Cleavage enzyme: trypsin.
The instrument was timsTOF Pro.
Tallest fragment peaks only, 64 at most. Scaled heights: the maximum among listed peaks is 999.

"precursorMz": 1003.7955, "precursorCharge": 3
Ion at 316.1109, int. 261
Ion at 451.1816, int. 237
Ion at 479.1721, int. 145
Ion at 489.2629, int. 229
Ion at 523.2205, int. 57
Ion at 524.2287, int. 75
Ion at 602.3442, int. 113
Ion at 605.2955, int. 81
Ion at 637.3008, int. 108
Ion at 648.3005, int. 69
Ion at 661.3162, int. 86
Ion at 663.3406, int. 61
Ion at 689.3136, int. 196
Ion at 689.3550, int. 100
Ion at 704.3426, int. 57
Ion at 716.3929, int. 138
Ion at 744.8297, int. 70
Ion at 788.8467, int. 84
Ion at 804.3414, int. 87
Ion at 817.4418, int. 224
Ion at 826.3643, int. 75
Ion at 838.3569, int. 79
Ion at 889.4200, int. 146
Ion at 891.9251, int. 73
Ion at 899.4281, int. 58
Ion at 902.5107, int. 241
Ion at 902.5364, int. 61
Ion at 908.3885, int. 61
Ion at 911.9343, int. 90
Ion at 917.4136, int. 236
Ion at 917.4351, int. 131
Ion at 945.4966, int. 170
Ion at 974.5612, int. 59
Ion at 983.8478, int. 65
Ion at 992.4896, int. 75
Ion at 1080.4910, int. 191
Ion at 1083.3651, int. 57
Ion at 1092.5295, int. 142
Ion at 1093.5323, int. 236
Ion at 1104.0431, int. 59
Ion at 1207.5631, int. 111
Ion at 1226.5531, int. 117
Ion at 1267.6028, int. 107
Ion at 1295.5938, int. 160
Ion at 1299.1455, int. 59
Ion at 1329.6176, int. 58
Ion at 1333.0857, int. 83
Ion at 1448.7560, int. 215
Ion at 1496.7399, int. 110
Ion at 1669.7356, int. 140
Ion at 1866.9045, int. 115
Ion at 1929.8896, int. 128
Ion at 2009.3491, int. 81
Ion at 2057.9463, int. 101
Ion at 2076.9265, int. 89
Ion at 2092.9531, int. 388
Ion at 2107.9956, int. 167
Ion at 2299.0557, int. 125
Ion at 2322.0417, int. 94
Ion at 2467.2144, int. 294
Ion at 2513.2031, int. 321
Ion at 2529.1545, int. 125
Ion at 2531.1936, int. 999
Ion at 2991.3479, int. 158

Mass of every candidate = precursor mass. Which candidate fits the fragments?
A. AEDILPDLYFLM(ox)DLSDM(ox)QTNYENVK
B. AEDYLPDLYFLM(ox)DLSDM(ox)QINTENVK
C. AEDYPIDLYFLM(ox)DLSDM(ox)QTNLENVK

The peptide is AEDYPIDLYFLM(ox)DLSDM(ox)QTNLENVK (C).

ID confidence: 99%
Ion assignments:
316.1109: b3+
451.1816: a4+
479.1721: b4+
489.2629: y4+
523.2205: internal-FLM(ox)D
602.3442: y5+
661.3162: a6+
689.3136: b6+
704.3426: y12++
716.3929: y6+
804.3414: b7+
817.4418: y7+
826.3643: y14-H2O++
891.9251: y15++
917.4351: b8+
945.4966: y8+
1080.4910: b9+
1092.5295: y9+
1207.5631: y10+
1669.7356: y14+
1929.8896: y16+
2092.9531: y17+
2467.2144: y21-CH4SO+
2513.2031: y21-H2O+
2531.1936: y21+